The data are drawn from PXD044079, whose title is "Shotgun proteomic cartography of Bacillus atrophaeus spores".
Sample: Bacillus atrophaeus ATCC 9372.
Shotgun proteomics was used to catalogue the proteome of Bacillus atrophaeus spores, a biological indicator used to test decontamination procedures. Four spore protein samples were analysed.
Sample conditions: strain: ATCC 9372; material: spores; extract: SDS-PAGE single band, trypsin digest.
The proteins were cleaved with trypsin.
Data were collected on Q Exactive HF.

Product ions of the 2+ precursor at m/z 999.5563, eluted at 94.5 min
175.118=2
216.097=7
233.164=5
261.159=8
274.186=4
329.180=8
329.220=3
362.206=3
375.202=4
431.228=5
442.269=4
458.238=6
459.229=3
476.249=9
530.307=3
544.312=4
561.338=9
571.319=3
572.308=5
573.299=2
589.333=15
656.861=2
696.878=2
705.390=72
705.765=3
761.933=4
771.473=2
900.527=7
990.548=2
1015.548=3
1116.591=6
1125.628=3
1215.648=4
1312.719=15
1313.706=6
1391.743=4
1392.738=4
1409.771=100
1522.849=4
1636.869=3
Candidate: FLTNLPPVTDEKIQNLR (0.99)
Chemical formula: C90H148N24O27
Theoretical neutral mass: 1997.0946 Da
Error: +1.7 ppm
Share of listed intensity explained: 87%
Bonds covered: 11 of 16
Stretches of unproven order: F1-L2, P7-V8, K12-I13, Q14-L16
Fragment ions: 175.118 -> y1, 216.097 -> int TN, 233.164 -> a2, 261.159 -> b2, 329.180 -> int LTN, 362.206 -> b3, 458.238 -> b4-H2O, 476.249 -> b4, 530.307 -> y4, 561.338 -> a5, 571.319 -> b5-H2O, 572.308 -> b5-NH3, 589.333 -> b5, 656.861 -> y11++, 696.878 -> y12-NH3++, 705.390 -> y12++, 761.933 -> y13++, 771.473 -> y6, 900.527 -> y7, 990.548 -> precursor-H2O++, 1015.548 -> y8, 1116.591 -> y9, 1312.719 -> y11, 1391.743 -> y12-H2O, 1392.738 -> y12-NH3, 1409.771 -> y12, 1522.849 -> y13